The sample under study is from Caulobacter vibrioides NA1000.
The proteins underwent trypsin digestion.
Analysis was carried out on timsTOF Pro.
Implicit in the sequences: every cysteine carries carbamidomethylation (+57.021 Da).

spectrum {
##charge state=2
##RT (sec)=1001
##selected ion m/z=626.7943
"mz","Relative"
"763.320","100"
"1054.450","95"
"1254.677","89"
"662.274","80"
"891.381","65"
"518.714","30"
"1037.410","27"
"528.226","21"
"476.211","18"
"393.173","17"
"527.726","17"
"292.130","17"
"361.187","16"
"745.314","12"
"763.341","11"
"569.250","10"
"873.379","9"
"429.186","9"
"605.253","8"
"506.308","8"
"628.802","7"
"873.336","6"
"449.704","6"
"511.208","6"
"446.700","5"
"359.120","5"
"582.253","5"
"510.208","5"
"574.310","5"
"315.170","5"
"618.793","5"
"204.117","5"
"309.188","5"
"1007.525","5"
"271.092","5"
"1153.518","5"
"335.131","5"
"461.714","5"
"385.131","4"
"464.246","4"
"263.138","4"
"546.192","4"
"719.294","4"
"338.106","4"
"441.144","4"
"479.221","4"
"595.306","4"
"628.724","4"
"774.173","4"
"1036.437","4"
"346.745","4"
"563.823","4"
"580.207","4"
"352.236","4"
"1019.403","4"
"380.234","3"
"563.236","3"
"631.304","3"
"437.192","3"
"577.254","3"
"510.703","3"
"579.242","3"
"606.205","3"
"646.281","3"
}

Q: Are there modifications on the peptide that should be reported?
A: Yes; deamidation on N8.

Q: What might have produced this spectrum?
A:
- VVYQTGEN(+0.98)GER: 99%

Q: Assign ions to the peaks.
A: 361.187 -> y3; 476.211 -> y4; 605.253 -> y5; 662.274 -> y6; 763.320 -> y7; 891.381 -> y8; 1054.450 -> y9; 527.726 -> y9 2+; 1153.518 -> y10; 577.254 -> y10 2+; 745.314 -> y7-H2O; 873.379 -> y8-H2O; 437.192 -> y8-H2O 2+; 1036.437 -> y9-H2O; 1037.410 -> y9-NH3; 518.714 -> y9-H2O 2+; 631.304 -> b6-NH3; 263.138 -> internal VY; 292.130 -> internal YQ; 359.120 -> internal GEN(+0.98)G; 528.226 -> y9 2+ M+1

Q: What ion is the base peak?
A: m/z 763.320: y7, the last 7 residues (TGENGER), charge 1+.

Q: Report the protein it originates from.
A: Large ribosomal subunit assembly factor BipA (bipA, A0A0H3C6J8), residues 393 to 403.